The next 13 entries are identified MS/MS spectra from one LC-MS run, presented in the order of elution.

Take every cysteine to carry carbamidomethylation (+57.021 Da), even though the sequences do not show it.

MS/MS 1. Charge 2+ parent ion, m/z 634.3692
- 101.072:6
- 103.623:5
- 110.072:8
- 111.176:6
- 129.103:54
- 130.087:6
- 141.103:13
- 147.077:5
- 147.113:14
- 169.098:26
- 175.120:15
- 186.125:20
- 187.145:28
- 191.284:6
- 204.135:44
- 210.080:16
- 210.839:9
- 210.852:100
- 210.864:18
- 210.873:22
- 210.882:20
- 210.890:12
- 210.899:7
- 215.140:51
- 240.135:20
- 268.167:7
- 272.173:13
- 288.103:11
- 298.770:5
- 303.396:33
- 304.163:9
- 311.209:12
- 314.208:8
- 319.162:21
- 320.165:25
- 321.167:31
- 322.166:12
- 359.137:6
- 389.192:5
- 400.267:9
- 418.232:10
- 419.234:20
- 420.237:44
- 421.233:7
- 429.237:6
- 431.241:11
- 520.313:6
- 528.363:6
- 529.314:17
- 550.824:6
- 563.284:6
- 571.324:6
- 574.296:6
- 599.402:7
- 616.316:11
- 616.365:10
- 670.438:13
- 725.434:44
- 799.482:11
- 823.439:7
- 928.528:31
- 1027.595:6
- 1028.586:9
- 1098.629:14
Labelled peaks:
175.12: y1 +R
272.17: y2 +P
400.27: y3 +K
528.36: y4 +K
599.40: y5 +A
670.44: y6 +A
799.48: y7 +E
928.53: y8 +E
1027.60: y9 +V
1098.63: y10 +A
169.10: b2 +AP
240.14: b3 +A
141.10: a2
Likeliest peptide: APAVEEAAKKPR picked at isotope +1 [0.99]
From protein: GH07286p (Dmel\CG13850, Q9VD14)

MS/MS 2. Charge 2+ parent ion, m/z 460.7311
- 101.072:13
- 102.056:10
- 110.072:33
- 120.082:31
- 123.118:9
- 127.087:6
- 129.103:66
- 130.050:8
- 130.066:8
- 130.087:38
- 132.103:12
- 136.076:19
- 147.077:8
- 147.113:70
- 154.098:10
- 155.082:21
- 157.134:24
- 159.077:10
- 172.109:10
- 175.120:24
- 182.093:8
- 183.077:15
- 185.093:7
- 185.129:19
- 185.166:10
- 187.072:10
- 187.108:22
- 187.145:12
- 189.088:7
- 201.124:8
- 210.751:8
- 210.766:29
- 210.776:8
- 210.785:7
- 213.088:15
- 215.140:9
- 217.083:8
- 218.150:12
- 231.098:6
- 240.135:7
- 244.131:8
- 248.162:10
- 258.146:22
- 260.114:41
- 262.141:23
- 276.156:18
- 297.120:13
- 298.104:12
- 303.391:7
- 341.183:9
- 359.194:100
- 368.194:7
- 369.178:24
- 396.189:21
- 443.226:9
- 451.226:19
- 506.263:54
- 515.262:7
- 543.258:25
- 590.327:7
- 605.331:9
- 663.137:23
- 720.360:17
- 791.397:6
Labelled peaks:
147.11: y1 +K
262.14: y2 +D
359.19: y3 +P
506.26: y4 +F
605.33: y5 +V
720.36: y6 +D
791.40: y7 +A
129.10: y1-H2O
130.09: y1-NH3
244.13: y2-H2O
341.18: y3-H2O
182.09: b2-H2O
183.08: b2-NH3
297.12: b3-H2O
298.10: b3-NH3
396.19: b4-H2O
543.26: b5-H2O
101.07: a1
172.11: a2
451.23: precursor-H2O++
159.08: internal-AD-CO
185.09: internal-PD-CO
187.07: internal-AD
213.09: internal-PD
120.08: imm(F)
Likeliest peptide: QADVFPDK picked at isotope +1 [0.99]
From protein: Probable methylcrotonoyl-CoA carboxylase beta chain, mitochondrial (Mccc2, Q9V9A7)

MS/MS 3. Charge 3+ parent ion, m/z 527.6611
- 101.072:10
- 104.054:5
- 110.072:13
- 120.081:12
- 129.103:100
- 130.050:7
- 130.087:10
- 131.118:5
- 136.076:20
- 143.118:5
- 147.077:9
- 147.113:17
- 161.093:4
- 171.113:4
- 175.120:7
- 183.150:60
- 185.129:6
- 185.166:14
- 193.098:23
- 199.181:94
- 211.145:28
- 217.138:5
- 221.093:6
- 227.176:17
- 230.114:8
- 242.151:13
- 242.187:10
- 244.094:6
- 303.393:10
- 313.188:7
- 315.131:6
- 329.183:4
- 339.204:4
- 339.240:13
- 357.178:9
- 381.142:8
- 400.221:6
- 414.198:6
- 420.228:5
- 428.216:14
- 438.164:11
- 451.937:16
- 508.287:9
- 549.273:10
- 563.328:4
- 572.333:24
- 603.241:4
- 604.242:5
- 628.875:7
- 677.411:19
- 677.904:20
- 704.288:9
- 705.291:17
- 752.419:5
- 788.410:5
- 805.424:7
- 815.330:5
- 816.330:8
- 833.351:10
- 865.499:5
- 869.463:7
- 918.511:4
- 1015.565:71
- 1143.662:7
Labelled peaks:
147.11: y1 +K
420.23: y3 +CI
549.27: y4 +E
805.42: y6 +QK
918.51: y7 +I
1015.57: y8 +P
508.29: y8++
1143.66: y9 +K
572.33: y9++
628.88: y10++ +I
451.94: y11+++ +P
227.18: b2 +LI
129.10: y1-H2O
130.09: y1-NH3
242.19: y2-H2O
563.33: y9-H2O++
199.18: a2
339.20: internal-PIQ
339.24: internal-PIK
101.07: imm(Q)
Likeliest peptide: LIPIKPIQKECIK picked at isotope +1 [0.99]
From protein: BcDNA.GH08312 (Sap-r, Q9Y125)

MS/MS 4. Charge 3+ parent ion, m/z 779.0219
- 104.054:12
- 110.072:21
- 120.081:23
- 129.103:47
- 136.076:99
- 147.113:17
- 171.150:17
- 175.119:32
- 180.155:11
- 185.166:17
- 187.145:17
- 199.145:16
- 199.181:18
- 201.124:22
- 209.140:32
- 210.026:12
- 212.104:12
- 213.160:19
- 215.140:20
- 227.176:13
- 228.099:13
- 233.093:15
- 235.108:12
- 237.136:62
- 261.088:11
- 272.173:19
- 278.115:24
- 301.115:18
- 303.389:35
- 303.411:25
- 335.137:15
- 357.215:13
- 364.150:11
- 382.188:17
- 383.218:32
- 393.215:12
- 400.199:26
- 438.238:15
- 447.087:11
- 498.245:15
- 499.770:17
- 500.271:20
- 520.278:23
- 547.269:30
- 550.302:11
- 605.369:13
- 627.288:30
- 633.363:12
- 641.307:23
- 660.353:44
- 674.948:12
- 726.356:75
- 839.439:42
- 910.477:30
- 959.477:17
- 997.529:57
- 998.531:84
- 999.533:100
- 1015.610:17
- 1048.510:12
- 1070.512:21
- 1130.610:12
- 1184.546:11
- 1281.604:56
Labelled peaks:
175.12: y1 +R
383.22: y3 +HA
498.25: y4 +D
627.29: y5 +E
726.36: y6 +V
839.44: y7 +I
910.48: y8 +A
1070.51: y9 +C
1184.55: y10 +N
1281.60: y11 +P
641.31: y11++
278.12: b2 +YN
335.14: b3 +G
261.09: b2-NH3
301.12: internal-GQD
364.15: internal-YAE
110.07: imm(H)
136.08: imm(Y)
Likeliest peptide: YNGQDIYAEPNCAIVEDHAR [0.99]
From protein: Uncharacterized protein, isoform A (CG7710, Q9VE43)

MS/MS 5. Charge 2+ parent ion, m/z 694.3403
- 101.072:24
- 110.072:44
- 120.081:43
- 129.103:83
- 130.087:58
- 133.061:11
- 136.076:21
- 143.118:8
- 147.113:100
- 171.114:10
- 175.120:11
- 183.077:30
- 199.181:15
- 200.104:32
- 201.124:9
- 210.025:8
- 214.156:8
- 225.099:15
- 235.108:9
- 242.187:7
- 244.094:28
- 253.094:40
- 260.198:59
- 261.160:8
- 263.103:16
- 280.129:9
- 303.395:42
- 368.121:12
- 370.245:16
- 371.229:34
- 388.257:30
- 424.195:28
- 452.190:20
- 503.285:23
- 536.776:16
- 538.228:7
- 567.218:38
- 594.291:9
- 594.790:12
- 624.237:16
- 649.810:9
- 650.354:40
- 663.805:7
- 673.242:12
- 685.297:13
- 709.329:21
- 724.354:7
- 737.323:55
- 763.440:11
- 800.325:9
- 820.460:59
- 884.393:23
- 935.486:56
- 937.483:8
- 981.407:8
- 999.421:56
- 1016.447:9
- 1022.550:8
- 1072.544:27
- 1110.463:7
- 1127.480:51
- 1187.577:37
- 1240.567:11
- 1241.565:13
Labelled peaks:
147.11: y1 +K
260.20: y2 +L
388.26: y3 +Q
503.29: y4 +D
650.35: y5 +F
763.44: y6 +I
820.46: y7 +G
935.49: y8 +D
1072.54: y9 +H
536.78: y9++
1187.58: y10 +D
594.29: y10++
200.10: b2 +AQ
452.19: b4 +DH
567.22: b5 +D
624.24: b6 +G
737.32: b7 +I
884.39: b8 +F
999.42: b9 +D
1127.48: b10 +Q
1240.57: b11 +L
129.10: y1-H2O
130.09: y1-NH3
242.19: y2-H2O
370.25: y3-H2O
371.23: y3-NH3
649.81: y11-NH3++
183.08: b2-NH3
981.41: b9-H2O
1110.46: b10-NH3
424.20: a4
709.33: a7
143.12: internal-GI-CO
171.11: internal-GI
225.10: internal-DH-CO
235.11: internal-FD-CO
244.09: internal-QD
253.09: internal-DH
261.16: internal-IF
263.10: internal-FD
368.12: internal-DHD
101.07: imm(Q)
110.07: imm(H)
120.08: imm(F)
594.79: y10++ 13C
1241.57: b11 13C
Likeliest peptide: AQDHDGIFDQLK picked at isotope +1 [0.99]

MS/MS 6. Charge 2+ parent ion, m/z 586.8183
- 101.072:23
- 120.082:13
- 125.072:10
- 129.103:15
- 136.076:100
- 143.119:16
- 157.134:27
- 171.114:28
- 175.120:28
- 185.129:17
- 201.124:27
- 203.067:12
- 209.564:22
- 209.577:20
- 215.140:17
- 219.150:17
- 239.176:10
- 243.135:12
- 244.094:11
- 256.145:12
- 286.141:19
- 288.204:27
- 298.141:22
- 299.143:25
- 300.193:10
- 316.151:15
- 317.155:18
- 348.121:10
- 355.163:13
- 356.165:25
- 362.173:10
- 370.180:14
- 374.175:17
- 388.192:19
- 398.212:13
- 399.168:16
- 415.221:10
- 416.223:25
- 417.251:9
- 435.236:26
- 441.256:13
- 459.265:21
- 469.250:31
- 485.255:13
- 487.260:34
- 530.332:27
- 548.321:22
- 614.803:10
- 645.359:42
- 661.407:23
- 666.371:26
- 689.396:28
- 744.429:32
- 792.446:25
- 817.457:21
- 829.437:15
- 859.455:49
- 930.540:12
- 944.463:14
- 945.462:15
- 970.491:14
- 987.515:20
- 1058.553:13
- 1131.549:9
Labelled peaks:
175.12: y1 +R
288.20: y2 +L
417.25: y3 +E
530.33: y4 +L
645.36: y5 +D
744.43: y6 +V
859.46: y7 +D
987.52: y8 +Q
1058.55: y9 +A
185.13: b2 +LA
970.49: y8-NH3
485.26: y8-H2O++
157.13: a2
101.07: imm(Q)
Likeliest peptide: LAQDVDLELR picked at isotope +1 [0.90]

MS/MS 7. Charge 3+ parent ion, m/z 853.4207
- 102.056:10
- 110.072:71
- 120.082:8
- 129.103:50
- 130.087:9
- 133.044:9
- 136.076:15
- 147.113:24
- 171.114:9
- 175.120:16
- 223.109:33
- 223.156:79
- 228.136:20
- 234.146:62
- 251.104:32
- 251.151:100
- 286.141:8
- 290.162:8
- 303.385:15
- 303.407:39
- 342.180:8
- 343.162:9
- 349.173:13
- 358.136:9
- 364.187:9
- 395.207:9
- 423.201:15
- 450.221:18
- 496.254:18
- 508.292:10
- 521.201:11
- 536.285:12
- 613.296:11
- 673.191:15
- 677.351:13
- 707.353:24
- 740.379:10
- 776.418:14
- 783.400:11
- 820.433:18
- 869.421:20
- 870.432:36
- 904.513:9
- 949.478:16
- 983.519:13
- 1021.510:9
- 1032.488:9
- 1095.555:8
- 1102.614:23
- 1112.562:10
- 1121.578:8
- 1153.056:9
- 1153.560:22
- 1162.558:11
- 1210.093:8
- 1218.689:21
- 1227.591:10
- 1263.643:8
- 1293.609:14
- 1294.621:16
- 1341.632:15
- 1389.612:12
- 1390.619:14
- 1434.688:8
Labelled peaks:
147.11: y1 +K
234.15: y2 +S
349.17: y3 +D
450.22: y4 +T
677.35: y6 +NI
776.42: y7 +V
904.51: y8 +K
1102.61: y10 +PT
1434.69: y13 +GDC
1153.06: y22++
251.15: b2 +HL
423.20: b4 +GD
536.29: b5 +L
707.35: b7 +GN
820.43: b8 +I
949.48: b9 +E
1293.61: b13
129.10: y1-H2O
130.09: y1-NH3
290.16: b3-H2O
223.16: a2
395.21: a4
508.29: a5
171.11: internal-LG
228.14: internal-NI
286.14: internal-LGD
343.16: internal-GDLG
102.06: imm(E)
110.07: imm(H)
133.04: imm(C(cam))
1153.56: y22++ 13C
1294.62: b13 13C
Likeliest peptide: HLGDLGNIEATGDCPTKVNITDSK picked at isotope +3 [0.90]
From protein: Superoxide dismutase [Cu-Zn] (Sod1, P61851)

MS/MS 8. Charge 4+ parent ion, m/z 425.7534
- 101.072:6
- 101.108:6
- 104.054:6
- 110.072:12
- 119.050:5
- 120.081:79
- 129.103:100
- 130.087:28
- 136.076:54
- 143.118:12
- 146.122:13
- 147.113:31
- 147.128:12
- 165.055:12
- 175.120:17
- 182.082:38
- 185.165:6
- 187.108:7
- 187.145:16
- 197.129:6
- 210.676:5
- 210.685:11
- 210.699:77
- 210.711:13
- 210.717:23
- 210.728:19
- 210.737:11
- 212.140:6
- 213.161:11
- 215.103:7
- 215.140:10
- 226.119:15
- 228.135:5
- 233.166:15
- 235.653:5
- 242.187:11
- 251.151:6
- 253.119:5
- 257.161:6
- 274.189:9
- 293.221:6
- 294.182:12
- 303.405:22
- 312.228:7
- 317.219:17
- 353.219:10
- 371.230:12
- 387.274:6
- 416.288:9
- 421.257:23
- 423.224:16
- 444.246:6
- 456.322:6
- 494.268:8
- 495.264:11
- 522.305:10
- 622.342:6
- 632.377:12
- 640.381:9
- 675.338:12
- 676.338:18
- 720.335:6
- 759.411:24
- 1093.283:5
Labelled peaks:
147.11: y1 +K
317.22: y3 +GL
416.29: y4 +V
759.41: y7 +PDM
622.34: y11++
242.19: b2 +IK
456.32: b4 +TL
129.10: y1-H2O
130.09: y1-NH3
101.07: imm(Q)
101.11: imm(K)
104.05: imm(M)
Likeliest peptide: IKTLLQDKPDMVGLK picked at isotope +1 [0.90]
From protein: Iron-sulfur cluster assembly 1 homolog, mitochondrial (MagR, Q8T3X9)

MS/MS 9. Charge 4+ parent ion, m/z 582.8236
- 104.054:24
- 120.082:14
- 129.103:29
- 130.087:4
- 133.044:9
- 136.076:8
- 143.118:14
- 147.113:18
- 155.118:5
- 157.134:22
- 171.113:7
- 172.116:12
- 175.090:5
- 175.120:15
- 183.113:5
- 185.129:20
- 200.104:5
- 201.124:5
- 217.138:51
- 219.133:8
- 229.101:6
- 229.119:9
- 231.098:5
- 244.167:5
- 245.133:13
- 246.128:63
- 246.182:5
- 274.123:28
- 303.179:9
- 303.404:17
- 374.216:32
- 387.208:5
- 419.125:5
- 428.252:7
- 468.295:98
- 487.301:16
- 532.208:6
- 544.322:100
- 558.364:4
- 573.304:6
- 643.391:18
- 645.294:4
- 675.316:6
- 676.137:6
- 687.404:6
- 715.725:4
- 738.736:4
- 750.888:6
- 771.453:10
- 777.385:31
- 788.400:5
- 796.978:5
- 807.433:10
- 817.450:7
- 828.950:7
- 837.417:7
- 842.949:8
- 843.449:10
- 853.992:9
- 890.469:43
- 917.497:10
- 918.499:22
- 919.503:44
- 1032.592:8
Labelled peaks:
175.12: y1 +R
303.18: y2 +Q
374.22: y3 +A
487.30: y4 +L
544.32: y5 +G
643.39: y6 +V
771.45: y8 +GA
853.99: y17++
738.74: y22+++
185.13: b2 +IA
807.43: b16++
842.95: b17++ +A
157.13: a2
200.10: internal-AAG
104.05: imm(M)
120.08: imm(F)
843.45: b17++ 13C
Likeliest peptide: IAMGTFDKTRPPVAAGAVGLAQR picked at isotope +1 [0.99]
From protein: Medium-chain specific acyl-CoA dehydrogenase, mitochondrial (Mcad, Q9VSA3)

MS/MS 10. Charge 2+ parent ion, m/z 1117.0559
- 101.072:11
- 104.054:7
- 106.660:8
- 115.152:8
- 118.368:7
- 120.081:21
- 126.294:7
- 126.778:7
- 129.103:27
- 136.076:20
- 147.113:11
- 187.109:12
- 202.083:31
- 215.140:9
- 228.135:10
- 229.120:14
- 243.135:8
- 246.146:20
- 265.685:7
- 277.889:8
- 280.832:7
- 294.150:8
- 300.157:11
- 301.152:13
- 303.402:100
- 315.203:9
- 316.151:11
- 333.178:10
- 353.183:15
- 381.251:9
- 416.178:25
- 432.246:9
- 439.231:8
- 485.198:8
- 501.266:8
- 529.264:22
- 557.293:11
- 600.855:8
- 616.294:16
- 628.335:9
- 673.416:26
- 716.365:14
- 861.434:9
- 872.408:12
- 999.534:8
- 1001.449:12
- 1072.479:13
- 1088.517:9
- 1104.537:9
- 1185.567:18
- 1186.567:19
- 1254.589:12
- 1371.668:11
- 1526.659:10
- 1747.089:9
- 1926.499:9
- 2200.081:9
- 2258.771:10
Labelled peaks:
246.15: y2 +NL
333.18: y3 +S
432.25: y4 +V
861.43: y8
243.14: b2 +EL
872.41: b7
1001.45: b8 +E
1072.48: b9 +A
1185.57: b10 +L
1371.67: b12 +SV
228.14: y2-H2O
229.12: y2-NH3
316.15: y3-NH3
529.26: y5-NH3
616.29: y6-NH3
353.18: b3-H2O
1254.59: b11-H2O
215.14: a2
301.15: internal-SNV
416.18: internal-DSNV
101.07: imm(Q)
1186.57: b10 13C
Likeliest peptide: ELQEEKDEALSVLDSNVSNL picked at isotope +1 [0.90]
From protein: Malate dehydrogenase (Mdh1, Q8MQS7)

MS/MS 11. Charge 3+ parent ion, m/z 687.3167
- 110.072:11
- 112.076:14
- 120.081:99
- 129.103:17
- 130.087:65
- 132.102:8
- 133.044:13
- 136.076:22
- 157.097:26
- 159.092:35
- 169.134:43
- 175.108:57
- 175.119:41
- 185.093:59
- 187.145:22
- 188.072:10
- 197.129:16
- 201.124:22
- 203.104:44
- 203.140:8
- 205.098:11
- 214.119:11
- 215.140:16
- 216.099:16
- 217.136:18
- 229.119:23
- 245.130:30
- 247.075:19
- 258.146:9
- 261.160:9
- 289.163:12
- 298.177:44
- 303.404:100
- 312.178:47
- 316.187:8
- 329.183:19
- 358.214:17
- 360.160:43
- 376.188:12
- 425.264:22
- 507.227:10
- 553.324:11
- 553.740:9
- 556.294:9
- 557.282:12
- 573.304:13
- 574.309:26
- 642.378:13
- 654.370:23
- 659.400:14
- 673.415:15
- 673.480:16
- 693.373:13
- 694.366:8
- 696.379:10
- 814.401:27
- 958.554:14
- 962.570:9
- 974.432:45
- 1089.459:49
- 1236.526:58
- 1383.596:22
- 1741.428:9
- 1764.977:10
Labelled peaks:
175.12: y1 +R
312.18: y2 +H
425.26: y3 +I
553.32: y4 +Q
654.37: y5 +T
814.40: y6 +C
974.43: y7 +C
1089.46: y8 +D
1236.53: y9 +F
1383.60: y10 +F
203.10: b2 +TT
316.19: b3 +L
185.09: b2-H2O
298.18: b3-H2O
175.11: a2
187.15: internal-TL-CO
197.13: internal-TL-H2O
201.12: internal-DL-CO
215.14: internal-TL
217.14: internal-LM-CO
229.12: internal-DL
245.13: internal-LM
247.08: internal-MD
261.16: internal-LF
360.16: internal-LMD
376.19: internal-DLF
507.23: internal-MDLF
110.07: imm(H)
120.08: imm(F)
133.04: imm(C(cam))
Likeliest peptide: TTLMDLFFDCCTQIHR picked at isotope +2 [0.99]
From protein: LD23856p (FBgn 33734, Q7K4T8)

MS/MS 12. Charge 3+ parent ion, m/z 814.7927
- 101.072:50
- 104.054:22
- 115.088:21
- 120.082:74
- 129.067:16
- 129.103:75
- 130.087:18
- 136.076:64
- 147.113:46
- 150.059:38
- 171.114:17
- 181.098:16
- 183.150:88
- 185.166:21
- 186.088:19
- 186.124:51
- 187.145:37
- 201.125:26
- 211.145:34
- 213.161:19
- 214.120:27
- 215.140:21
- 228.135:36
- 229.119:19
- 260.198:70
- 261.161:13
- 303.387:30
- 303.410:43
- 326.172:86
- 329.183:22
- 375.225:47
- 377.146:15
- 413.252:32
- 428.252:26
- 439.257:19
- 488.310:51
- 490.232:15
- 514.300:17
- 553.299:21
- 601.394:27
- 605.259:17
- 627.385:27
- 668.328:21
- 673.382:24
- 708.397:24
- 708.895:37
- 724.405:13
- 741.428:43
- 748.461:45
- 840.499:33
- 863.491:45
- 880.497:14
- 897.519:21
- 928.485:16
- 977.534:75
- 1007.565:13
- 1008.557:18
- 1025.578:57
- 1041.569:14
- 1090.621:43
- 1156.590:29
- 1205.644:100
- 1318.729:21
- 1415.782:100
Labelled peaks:
147.11: y1 +K
260.20: y2 +L
375.23: y3 +D
488.31: y4 +L
601.39: y5 +I
748.46: y6 +F
863.49: y7 +D
977.53: y8 +N
1090.62: y9 +L
1205.64: y10 +D
1318.73: y11 +L
1415.78: y12 +P
708.40: y12++
186.12: b2 +GK
413.25: b4 +QV
514.30: b5 +T
627.39: b6 +L
741.43: b7 +N
840.50: b8 +V
897.52: b9 +G
1025.58: b10 +Q
129.10: y1-H2O
130.09: y1-NH3
724.41: b7-NH3
880.50: b9-NH3
1007.57: b10-H2O
1008.56: b10-NH3
183.15: internal-PL-CO
186.09: internal-GQ
187.15: internal-TL-CO
201.13: internal-VT
211.15: internal-PL
214.12: internal-NV
215.14: internal-TL
228.14: internal-QV
229.12: internal-LD
261.16: internal-FI
326.17: internal-PLD
329.18: internal-QVT
377.15: internal-NDF
428.25: internal-VTLN
439.26: internal-PLDL
490.23: internal-LNDF
553.30: internal-PLDLN
668.33: internal-PLDLND
101.07: imm(Q)
120.08: imm(F)
708.90: y12++ 13C
Likeliest peptide: GKQVTLNVGQPLDLNDFILDLK picked at isotope +2 [0.99]

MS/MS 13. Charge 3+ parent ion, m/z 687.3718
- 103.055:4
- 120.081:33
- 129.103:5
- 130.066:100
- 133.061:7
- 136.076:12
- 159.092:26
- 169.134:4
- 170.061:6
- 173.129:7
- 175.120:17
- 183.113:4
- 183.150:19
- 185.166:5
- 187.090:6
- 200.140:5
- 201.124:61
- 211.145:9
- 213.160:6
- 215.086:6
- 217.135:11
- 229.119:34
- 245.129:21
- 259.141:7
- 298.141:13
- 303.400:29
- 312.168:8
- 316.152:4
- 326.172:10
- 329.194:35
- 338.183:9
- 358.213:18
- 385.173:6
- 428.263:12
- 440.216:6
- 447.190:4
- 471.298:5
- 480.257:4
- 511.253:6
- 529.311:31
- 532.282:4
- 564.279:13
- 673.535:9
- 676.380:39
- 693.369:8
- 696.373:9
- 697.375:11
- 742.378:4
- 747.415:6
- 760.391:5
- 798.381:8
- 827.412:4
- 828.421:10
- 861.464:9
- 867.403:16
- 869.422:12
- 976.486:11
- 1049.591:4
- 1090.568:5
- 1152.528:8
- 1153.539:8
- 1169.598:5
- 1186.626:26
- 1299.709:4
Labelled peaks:
175.12: y1 +R
329.19: y3 +PG
428.26: y4 +V
529.31: y5 +T
676.38: y6 +F
747.42: y7 +A
861.46: y8 +N
976.49: y9 +D
1186.63: y11 +PI
1299.71: y12 +L
229.12: b2 +DI
316.15: b3 +S
760.39: b7
312.17: y3-NH3
1169.60: y11-NH3
298.14: b3-H2O
385.17: b4-H2O
742.38: b7-H2O
201.12: a2
183.15: internal-LP-CO
211.15: internal-LP
217.14: internal-PF-CO
245.13: internal-PF
326.17: internal-PID
358.21: internal-PFI
440.22: internal-PIDN
471.30: internal-PFIL
511.25: internal-PIDNA
120.08: imm(F)
Likeliest peptide: DISSPFILPIDNAFTVPGR picked at isotope +1 [0.99]
From protein: Elongation factor Tu, mitochondrial (mEFTu2, Q7K3V6)

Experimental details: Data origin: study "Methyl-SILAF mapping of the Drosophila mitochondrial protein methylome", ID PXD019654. Organism of origin: Drosophila melanogaster. The proteins underwent trypsin digestion. Fragmentation mode: HCD.